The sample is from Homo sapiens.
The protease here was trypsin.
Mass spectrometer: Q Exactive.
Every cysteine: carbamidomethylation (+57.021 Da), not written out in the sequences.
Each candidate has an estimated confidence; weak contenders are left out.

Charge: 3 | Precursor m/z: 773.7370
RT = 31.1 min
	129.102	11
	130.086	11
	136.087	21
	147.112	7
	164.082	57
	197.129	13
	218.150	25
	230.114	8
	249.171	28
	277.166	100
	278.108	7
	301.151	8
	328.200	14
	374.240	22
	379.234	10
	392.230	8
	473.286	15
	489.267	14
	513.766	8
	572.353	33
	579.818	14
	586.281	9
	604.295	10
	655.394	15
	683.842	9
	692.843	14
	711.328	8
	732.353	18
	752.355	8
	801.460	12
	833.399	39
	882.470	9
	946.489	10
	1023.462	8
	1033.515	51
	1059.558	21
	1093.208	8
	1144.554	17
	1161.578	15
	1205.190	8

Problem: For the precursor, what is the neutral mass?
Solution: 2318.189 Da, the result of (m/z minus 1.00728) times 3.

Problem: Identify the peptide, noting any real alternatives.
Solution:
1. [Delta:H(2)C(2)]-HIPVVTQGSNVQSLTQDDGVAK [0.85]

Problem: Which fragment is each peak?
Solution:
129.102 → y1-H2O
130.086 → y1-NH3
136.087 → a1
147.112 → y1
164.082 → b1
197.129 → PV internal
218.150 → y2
230.114 → TQ internal
249.171 → a2
277.166 → b2
301.151 → SNV internal
328.200 → b6-H2O(2+)
374.240 → y4
392.230 → b7-H2O(2+)
473.286 → b4
489.267 → y5
572.353 → b5
579.818 → b11(2+)
586.281 → y6-H2O
604.295 → y6
655.394 → b6-H2O
732.353 → y7
801.460 → b7
833.399 → y8
946.489 → y9
1033.515 → y10
1059.558 → b10
1144.554 → y11-NH3
1161.578 → y11